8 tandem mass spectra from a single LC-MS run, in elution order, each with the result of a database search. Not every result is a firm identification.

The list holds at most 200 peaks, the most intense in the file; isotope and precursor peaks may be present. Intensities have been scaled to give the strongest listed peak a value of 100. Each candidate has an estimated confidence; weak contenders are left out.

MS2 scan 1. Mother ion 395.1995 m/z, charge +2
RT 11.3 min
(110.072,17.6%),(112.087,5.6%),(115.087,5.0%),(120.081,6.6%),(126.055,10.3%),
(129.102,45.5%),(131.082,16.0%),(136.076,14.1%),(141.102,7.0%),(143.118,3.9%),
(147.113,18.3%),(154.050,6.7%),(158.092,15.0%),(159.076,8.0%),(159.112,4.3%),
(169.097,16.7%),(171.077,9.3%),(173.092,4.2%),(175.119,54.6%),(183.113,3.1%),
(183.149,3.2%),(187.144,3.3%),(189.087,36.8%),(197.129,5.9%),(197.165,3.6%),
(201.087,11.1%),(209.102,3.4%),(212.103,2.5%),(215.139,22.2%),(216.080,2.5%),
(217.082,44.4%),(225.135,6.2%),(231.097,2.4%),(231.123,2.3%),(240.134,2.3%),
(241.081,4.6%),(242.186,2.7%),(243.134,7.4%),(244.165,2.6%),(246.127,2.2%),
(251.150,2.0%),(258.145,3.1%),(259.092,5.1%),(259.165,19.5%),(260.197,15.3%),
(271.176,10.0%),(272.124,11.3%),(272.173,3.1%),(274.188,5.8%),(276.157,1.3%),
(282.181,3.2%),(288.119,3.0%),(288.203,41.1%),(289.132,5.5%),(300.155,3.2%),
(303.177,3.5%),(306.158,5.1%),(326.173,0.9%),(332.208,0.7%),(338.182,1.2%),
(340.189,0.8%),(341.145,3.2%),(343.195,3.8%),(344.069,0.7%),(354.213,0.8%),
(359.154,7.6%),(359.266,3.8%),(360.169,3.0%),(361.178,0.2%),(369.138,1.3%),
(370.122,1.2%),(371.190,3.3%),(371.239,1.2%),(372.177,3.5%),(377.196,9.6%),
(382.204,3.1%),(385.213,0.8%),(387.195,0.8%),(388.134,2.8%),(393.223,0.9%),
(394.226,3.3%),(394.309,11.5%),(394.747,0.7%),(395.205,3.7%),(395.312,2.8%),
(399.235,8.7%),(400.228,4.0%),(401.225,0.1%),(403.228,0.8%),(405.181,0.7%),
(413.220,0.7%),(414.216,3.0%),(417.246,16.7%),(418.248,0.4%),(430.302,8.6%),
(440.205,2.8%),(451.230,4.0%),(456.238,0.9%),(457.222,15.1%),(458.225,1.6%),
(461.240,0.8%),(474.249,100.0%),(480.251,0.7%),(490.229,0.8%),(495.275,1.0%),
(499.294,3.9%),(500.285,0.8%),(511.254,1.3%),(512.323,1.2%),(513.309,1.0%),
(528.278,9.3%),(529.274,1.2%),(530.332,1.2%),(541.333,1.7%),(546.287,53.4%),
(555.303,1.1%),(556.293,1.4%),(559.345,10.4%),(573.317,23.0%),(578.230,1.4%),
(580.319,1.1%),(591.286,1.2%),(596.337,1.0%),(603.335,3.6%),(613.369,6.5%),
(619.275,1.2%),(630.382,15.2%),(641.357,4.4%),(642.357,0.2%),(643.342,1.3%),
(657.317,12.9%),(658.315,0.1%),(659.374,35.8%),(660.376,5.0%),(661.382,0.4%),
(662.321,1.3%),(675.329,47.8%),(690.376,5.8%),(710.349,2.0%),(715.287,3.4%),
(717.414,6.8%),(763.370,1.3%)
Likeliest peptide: SEVPAMR
Reliability: probable, 90%
Lower-ranked matches: none
Modified residues: none; Theoretical neutral mass: 788.3851 Da; Observed mass: 788.384 Da
Peaks accounted for: y4 474.249, y1 175.119, b2 217.082, a2 189.087, y5 573.317, y4-NH3 457.222, y1-NH3 158.092, y3 377.196, R-NH3 immonium 112.087, y2-NH3 289.132, y2 306.158, y3-NH3 360.169, y4-NH3 iso1 458.225, y5-NH3 556.293, y4-H2O 456.238, int EVP 326.173
Probably co-isolated: ASAEAVLK, 2+, precursor 394.73. Ions: y1 147.113, b2 159.076, y2 260.197, b4 359.154, y3 359.266, y4 430.302, y5 559.345, y6 630.382, y7 717.414

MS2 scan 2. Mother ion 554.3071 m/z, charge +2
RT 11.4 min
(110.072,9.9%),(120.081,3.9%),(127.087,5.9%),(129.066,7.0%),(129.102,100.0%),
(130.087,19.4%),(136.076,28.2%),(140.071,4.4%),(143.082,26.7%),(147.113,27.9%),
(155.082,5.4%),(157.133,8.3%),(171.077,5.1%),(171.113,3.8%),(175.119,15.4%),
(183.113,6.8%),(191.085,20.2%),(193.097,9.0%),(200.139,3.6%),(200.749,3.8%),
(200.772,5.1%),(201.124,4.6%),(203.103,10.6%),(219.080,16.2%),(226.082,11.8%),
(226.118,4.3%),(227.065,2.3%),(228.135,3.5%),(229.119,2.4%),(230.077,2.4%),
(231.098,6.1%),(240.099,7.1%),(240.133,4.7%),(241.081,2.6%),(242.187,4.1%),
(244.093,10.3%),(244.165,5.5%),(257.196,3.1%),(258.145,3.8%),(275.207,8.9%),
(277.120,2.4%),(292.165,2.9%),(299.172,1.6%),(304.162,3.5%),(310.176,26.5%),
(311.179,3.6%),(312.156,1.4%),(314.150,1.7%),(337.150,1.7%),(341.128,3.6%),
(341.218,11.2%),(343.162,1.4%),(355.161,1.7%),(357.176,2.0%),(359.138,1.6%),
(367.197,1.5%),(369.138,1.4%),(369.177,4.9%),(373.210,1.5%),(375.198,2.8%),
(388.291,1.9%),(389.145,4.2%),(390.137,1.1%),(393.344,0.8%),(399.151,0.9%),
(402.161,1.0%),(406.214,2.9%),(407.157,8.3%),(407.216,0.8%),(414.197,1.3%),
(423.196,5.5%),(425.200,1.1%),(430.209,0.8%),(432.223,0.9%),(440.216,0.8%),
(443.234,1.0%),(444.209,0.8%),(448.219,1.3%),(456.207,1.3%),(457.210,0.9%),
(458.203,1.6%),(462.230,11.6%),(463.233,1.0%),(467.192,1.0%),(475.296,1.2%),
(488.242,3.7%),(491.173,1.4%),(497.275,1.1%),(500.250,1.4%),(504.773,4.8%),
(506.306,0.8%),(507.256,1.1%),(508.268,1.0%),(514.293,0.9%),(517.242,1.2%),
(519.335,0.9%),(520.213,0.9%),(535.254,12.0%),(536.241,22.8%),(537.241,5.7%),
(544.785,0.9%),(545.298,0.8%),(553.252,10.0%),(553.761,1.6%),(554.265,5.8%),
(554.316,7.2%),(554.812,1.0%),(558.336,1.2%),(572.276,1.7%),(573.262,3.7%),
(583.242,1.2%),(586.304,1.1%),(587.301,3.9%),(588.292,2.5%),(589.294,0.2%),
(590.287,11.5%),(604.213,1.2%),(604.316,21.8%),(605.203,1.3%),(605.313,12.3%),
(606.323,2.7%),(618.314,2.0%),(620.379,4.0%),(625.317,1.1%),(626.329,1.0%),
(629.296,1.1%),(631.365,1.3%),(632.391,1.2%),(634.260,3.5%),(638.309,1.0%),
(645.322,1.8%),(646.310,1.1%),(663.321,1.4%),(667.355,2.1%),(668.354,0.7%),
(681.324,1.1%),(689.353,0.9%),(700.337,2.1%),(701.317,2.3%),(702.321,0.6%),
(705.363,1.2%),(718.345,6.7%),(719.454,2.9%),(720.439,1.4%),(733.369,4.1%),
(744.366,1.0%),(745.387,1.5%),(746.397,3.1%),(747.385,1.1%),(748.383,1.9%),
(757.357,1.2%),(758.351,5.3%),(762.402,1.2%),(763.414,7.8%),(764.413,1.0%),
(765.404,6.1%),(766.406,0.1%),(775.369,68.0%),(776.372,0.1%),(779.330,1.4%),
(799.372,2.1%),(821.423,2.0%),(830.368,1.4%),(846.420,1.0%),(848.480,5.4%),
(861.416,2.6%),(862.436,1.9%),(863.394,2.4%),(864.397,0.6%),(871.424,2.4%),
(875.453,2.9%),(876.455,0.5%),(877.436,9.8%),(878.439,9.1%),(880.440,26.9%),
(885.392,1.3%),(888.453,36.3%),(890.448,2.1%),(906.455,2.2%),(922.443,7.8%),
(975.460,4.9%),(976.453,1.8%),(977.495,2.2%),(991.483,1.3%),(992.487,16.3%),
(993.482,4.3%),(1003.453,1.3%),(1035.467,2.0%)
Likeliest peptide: no confident match
Observed mass: 1106.600 Da

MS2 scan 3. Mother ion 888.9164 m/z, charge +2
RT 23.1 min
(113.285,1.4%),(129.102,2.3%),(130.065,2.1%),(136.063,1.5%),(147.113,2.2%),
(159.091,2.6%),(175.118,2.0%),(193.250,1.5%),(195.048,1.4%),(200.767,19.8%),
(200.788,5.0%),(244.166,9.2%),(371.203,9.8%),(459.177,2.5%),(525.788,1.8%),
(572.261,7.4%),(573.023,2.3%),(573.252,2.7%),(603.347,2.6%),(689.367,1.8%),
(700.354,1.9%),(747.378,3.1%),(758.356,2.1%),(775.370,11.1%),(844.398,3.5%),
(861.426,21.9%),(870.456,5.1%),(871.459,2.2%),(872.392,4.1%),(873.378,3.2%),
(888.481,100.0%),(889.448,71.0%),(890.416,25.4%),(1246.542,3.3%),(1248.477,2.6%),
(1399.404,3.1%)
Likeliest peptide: VMTRPDTDSENWTPK
Reliability: probable, 90%
Lower-ranked matches: none
Modified residues: none; Theoretical neutral mass: 1775.8148 Da; Observed mass: 1775.818 Da
Peaks accounted for: y7 861.426, y2 244.166, y7-NH3 844.398, b11 1246.542, W immonium 159.091, y1-H2O 129.102, y1 147.113, b6 700.354

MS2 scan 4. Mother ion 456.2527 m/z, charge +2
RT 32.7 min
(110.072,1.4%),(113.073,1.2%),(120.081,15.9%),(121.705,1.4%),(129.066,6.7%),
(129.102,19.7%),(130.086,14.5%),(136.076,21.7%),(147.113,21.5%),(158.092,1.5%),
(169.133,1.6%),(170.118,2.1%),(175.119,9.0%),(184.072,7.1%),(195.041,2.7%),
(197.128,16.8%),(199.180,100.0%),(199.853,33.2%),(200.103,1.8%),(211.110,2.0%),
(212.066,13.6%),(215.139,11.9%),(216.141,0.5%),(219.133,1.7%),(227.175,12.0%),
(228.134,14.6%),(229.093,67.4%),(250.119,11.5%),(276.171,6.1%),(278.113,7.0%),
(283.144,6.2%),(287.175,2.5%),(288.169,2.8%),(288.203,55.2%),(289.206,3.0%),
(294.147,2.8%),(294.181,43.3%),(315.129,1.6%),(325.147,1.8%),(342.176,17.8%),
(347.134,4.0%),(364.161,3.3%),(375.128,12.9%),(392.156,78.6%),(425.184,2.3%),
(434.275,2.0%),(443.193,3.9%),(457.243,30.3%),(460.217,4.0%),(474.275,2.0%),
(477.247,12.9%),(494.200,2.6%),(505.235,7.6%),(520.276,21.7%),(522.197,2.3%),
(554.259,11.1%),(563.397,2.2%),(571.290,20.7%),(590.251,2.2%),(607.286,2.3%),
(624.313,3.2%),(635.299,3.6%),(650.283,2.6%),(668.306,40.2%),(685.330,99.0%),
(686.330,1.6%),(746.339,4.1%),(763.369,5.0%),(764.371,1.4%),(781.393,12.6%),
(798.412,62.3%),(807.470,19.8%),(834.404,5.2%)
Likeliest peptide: LLNNYFK
Reliability: probable, 85%
Lower-ranked matches: none
Modified residues: none; Theoretical neutral mass: 910.4913 Da; Observed mass: 910.491 Da
Peaks accounted for: a2 199.180, y5 685.330, int NNY 392.156, int NN 229.093, y6 798.412, y2 294.181, y5-NH3 668.306, Y immonium 136.076, y1 147.113, y4 571.290, y1-H2O 129.102, int LNN 342.176, F immonium 120.081, int LN 228.134, y1-NH3 130.086, y6-NH3 781.393, b2 227.175, int NY-CO 250.119, y4-NH3 554.259, int NY 278.113, y2-H2O 276.171, int NYF 425.184, y5 iso1 686.330

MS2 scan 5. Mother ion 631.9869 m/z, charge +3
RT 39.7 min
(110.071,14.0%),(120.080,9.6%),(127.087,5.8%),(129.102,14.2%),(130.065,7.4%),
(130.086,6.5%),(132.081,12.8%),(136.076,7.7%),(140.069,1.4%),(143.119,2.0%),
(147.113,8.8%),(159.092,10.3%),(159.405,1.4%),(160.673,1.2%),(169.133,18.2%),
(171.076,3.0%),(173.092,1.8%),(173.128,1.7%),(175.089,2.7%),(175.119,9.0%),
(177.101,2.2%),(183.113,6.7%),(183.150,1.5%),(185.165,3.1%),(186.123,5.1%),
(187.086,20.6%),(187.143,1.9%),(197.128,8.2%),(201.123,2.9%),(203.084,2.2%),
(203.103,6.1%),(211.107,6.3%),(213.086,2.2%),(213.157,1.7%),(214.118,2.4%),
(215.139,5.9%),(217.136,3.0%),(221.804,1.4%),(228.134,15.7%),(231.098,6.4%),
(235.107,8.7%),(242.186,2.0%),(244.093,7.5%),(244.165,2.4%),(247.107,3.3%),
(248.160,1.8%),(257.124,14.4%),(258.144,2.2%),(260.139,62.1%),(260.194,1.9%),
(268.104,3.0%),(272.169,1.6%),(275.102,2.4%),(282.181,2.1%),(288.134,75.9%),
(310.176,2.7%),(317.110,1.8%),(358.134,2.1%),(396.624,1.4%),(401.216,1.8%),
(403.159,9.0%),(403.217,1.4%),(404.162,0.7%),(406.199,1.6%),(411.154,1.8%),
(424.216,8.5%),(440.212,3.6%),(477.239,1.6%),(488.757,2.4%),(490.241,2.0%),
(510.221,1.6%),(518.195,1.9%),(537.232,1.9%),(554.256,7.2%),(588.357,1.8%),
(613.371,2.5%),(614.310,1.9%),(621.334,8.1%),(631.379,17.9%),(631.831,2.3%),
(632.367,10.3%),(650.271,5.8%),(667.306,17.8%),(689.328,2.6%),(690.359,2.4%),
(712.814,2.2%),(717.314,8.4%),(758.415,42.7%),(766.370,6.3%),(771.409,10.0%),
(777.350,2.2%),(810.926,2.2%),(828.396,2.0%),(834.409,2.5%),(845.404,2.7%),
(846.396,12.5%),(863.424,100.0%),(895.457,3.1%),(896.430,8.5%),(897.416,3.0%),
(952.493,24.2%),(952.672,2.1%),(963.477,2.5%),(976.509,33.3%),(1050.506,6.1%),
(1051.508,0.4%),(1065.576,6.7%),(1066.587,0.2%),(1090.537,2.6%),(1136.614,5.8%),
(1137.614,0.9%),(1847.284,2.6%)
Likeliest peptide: no confident match
Observed mass: 1892.939 Da
A peptide near this m/z would explain some peaks: LNVDGGSIALGHPLAASGSR, 3+, precursor 631.34. Ions: y1 175.119, b2 228.134, y5 477.239, y8 758.415, y10 952.493, y11 1065.576, y12 1136.614

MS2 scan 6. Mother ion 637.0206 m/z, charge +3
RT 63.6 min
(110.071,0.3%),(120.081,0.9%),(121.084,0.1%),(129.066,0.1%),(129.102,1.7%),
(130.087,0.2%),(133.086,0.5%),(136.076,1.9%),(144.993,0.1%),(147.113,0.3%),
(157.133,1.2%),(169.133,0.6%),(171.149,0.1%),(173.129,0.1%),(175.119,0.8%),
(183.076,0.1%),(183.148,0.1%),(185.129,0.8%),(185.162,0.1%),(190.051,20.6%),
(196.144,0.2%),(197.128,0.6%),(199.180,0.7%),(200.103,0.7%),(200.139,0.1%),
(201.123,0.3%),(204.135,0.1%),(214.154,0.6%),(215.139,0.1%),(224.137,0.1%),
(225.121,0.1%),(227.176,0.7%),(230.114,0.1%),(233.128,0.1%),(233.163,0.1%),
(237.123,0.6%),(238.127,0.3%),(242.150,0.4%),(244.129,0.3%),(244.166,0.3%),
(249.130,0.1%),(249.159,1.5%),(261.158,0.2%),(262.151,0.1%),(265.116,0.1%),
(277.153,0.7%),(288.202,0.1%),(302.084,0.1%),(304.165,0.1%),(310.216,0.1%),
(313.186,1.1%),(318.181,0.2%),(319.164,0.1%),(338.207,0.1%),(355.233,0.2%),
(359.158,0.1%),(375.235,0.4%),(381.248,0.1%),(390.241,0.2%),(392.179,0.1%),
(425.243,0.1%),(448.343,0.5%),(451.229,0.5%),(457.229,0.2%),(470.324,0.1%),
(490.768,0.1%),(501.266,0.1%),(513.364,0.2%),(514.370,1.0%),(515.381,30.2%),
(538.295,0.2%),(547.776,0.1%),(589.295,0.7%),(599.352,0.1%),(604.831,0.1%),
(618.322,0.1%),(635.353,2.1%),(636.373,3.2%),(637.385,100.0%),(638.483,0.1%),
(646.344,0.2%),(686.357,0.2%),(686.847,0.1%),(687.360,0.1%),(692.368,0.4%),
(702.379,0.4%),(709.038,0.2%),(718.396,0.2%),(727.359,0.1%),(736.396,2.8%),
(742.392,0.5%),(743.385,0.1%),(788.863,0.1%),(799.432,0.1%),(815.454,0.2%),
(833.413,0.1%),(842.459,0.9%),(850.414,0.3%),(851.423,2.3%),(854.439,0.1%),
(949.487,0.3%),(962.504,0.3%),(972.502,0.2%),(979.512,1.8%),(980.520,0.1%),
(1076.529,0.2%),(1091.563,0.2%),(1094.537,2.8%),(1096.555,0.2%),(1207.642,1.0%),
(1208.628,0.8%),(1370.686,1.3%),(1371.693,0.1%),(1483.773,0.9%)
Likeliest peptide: IPPGTSPELSDLLMGLLR
Reliability: possible, 40%
Lower-ranked matches: none
Observed mass: 1908.040 Da
Peaks accounted for: b11 1094.537, b10 979.512, b12 1207.642, y1 175.119, b11-H2O 1076.529, a2 183.148, y2 288.202, b10 iso1 980.520

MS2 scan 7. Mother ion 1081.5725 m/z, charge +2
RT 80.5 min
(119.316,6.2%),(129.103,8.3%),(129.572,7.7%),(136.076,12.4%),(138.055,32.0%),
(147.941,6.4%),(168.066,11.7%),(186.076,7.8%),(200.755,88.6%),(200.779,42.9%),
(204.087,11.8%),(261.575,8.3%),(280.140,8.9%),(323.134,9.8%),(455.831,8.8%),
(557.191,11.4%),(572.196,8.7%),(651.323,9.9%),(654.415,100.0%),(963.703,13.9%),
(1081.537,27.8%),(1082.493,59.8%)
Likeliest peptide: YYDDLANTAGITPLPPVLTK
Reliability: possible, 60%
Lower-ranked matches: none
Observed mass: 2161.130 Da
Peaks accounted for: y6 654.415, Y immonium 136.076, b4 557.191, y1-H2O 129.103

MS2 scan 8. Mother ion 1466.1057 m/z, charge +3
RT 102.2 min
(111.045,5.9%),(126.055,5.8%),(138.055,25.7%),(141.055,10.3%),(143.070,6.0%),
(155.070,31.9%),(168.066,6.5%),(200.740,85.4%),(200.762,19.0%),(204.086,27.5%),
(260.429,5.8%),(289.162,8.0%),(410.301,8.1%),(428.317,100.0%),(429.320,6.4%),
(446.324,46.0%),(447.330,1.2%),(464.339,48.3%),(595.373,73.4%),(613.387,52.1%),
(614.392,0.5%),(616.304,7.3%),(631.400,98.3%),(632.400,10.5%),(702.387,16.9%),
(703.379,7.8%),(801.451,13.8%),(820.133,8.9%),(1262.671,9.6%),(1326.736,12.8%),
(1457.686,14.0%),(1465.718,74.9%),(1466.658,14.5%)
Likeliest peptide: unassigned
Observed mass: 4395.295 Da

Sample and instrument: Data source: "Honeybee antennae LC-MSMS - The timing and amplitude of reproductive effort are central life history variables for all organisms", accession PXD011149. Origin (species): Apis mellifera. The study asks why honey bees selected for royal jelly production raise far more queens, focusing on sensory differences in nurse bees. Antennal proteomes of nurse bees from unselected Italian bees and royal jelly bees (3 colonies each) were compared by label-free quantification. Digestion: trypsin. Instrument of acquisition: Q Exactive.